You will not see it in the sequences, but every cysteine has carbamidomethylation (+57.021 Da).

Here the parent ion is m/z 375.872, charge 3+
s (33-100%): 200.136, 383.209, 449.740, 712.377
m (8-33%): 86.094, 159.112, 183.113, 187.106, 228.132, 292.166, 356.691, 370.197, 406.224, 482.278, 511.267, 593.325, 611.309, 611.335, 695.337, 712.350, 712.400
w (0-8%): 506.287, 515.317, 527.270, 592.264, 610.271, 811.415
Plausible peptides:
1. NISVTEVHAR (99%)
Modifications: none
Formula: C47H80N16O16
Theoretical neutral mass: 1124.5938 Da
Intensity explained: 80%
Backbone bonds with an ion: 7 of 9
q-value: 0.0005
Residues the ladder does not order: H8-R10
What each peak is:
| m/z | ion |
|---|---|
| 86.094 | imm(L/I) |
| 159.112 | SV-CO internal |
| 187.106 | SV internal |
| 200.136 | a2 |
| 228.132 | b2 |
| 356.691 | y6^2 |
| 370.197 | prec-NH3^3 |
| 383.209 | y3 |
| 406.224 | y7^2 |
| 449.740 | y8^2 |
| 482.278 | y4 |
| 506.287 | y9^2 |
| 593.325 | y5-H2O |
| 611.335 | y5 |
| 695.337 | y6-NH3 |
| 712.377 | y6 |

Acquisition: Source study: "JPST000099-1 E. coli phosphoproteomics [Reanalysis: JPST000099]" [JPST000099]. Species: Escherichia coli. Experimental condition: extract: phosphopeptide enrichment. Digest: trypsin. The measurements were made on TripleTOF 5600.